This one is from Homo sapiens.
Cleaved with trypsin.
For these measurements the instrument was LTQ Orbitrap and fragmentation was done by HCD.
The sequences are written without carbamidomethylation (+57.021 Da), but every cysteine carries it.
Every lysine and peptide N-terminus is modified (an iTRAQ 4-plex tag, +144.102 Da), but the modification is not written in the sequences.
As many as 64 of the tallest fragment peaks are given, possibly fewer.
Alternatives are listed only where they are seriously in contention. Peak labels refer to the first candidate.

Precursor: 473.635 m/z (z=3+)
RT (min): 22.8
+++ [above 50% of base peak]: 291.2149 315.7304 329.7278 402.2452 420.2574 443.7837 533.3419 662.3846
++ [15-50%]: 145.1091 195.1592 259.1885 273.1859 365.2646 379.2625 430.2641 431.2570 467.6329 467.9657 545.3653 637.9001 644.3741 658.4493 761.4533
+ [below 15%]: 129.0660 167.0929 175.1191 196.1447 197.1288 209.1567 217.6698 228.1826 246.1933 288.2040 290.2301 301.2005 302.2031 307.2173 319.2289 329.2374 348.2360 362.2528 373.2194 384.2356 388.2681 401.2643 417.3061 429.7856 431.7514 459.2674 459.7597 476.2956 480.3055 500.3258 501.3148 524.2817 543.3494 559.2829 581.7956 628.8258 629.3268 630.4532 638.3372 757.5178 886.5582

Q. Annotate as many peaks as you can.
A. 291.2149 [y(1)+ +K], 420.2574 [y(2)+ +E], 533.3419 [y(3)+ +I], 662.3846 [y(4)+ +E], 761.4533 [y(5)+ +V], 417.3061 [b(1)+ +K], 209.1567 [b(1)++], 545.3653 [b(2)+ +Q], 273.1859 [b(2)++], 658.4493 [b(3)+ +L], 329.7278 [b(3)++], 757.5178 [b(4)+ +V], 379.2625 [b(4)++], 886.5582 [b(5)+ +E], 443.7837 [b(5)++], 500.3258 [b(6)++ +I], 402.2452 [y(2)-H2O+], 644.3741 [y(4)-H2O+], 630.4532 [a(3)+], 467.6329 [p-H2O+++], 467.9657 [p-NH3+++], 145.1091 [tag ion]

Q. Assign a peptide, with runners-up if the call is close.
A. KQLVEIEK (confidence 99%)